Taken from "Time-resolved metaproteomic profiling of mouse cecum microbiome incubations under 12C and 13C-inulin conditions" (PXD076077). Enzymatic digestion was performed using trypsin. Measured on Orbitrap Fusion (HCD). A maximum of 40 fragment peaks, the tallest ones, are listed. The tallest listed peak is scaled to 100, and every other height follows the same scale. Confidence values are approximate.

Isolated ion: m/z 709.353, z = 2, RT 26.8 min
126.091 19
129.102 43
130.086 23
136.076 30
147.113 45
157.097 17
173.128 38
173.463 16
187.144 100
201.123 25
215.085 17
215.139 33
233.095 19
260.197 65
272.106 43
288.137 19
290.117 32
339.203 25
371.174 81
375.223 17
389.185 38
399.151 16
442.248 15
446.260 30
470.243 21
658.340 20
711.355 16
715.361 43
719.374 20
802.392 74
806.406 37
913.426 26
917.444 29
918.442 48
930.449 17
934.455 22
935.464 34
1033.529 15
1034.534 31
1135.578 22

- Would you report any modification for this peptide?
  No, there is none to report.

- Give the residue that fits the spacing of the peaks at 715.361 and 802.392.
  It works out to 87.031, which fits serine (S) (residue mass 87.032).

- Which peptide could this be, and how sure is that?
  VGMTVQSGPDADIK
Assignment confidence: 0.99
Alternatives: nothing close

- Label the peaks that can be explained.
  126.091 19 unknown
129.102 43 a2
130.086 23 y1-17
136.076 30 unknown
147.113 45 y1
157.097 17 b2
173.128 38 int TV-28
173.463 16 unknown
187.144 100 unknown
201.123 25 int TV
215.085 17 int MT-18
215.139 33 unknown
233.095 19 int MT
260.197 65 y2
272.106 43 int GMT-18
288.137 19 b3
290.117 32 int GMT
339.203 25 unknown
371.174 81 b4-18
375.223 17 y3
389.185 38 b4
399.151 16 int PDAD
442.248 15 unknown
446.260 30 y4
470.243 21 b5-18
658.340 20 y6
711.355 16 unknown
715.361 43 y7
719.374 20 unknown
802.392 74 y8
806.406 37 unknown
913.426 26 y9-17
917.444 29 unknown
918.442 48 unknown
930.449 17 y9
934.455 22 unknown
935.464 34 unknown
1033.529 15 unknown
1034.534 31 unknown
1135.578 22 unknown